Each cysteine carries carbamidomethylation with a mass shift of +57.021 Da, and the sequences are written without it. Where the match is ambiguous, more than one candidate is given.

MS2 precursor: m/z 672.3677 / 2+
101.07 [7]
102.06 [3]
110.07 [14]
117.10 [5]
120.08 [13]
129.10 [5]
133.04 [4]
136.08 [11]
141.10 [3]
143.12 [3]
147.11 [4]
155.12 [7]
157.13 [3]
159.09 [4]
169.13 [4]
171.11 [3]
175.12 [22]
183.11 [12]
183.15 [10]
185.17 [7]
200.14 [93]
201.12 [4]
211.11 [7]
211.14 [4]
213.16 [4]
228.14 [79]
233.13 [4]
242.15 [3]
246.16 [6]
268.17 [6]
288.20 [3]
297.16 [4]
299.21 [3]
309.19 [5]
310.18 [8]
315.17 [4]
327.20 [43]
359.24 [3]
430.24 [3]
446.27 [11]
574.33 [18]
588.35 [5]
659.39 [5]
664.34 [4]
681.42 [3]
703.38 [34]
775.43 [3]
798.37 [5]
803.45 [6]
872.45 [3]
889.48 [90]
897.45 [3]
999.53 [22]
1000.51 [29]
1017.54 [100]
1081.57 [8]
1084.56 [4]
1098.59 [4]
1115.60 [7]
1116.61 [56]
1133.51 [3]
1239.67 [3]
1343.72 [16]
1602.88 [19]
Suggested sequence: NLVQSVEQSLAR - 0.99
Molecular formula: C56H98N18O20; Matched intensity: 77%; Source protein: L-glyceraldehyde 3-phosphate reductase (gpr1, A0ABY3YXR3); Location: 101-112
Assigned peaks: immonium Q = 101.07, immonium E = 102.06, y1 = 175.12, int SL-H2O = 183.11, int LV-CO = 185.17, a2 = 200.14, int SL = 201.12, b2-NH3 = 211.11, int LV = 213.16, b2 = 228.14, y2 = 246.16, int VQS-H2O = 297.16, a3 = 299.21, b3-H2O = 309.19, b3-NH3 = 310.18, int VQS = 315.17, b3 = 327.20, y3 = 359.24, y4 = 446.27, y5 = 574.33, y6 = 703.38, y8-NH3 = 872.45, y8 = 889.48, y9-H2O = 999.53, y9-NH3 = 1000.51, y9 = 1017.54, b10-NH3 = 1081.57, y10 = 1116.61

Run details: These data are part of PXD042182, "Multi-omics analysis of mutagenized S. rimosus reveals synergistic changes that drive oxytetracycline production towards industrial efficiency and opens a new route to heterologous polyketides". The sample was prepared from Streptomyces rimosus subsp. rimosus. Sample details: material: cells. Cleaved with trypsin. Instrument for these spectra: Q Exactive HF. Where isotope peaks gave a fragment's charge, it was converted to its singly charged m/z.